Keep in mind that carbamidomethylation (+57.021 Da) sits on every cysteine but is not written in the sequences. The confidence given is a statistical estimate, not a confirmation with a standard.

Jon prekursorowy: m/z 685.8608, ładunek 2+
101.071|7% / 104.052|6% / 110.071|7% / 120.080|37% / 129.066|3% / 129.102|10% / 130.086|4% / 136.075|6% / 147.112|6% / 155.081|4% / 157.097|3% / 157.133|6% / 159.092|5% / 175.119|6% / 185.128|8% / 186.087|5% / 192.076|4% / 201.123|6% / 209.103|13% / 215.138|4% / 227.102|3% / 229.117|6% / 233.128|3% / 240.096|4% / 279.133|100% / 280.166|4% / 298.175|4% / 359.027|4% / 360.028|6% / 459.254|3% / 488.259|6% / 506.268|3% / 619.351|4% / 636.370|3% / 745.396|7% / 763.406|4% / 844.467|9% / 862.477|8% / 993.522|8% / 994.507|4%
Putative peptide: AHPSILGSVMVPY
Confidence: very high
Precursor error: +0.5 ppm
Explained intensity: 57%
Cleavages seen: 7 of 12
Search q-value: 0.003
Order not shown by the fragments: A1-H2, P3-I5, G7-S8, P12-Y13
Peak identities: y2 = 279.133, b2 = 209.103, b5 = 506.268, b6 = 619.351, b8 = 763.406, b9 = 862.477, b10 = 993.522, b5-H2O = 488.259, b8-H2O = 745.396, b9-H2O = 844.467, internal SI = 201.123, internal PSI-H2O = 280.166, internal PSI = 298.175, imm. M = 104.052, imm. H = 110.071, imm. Y = 136.075

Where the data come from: Peptides were generated by digestion with trypsin. Recorded with HCD fragmentation (instrument: Q Exactive).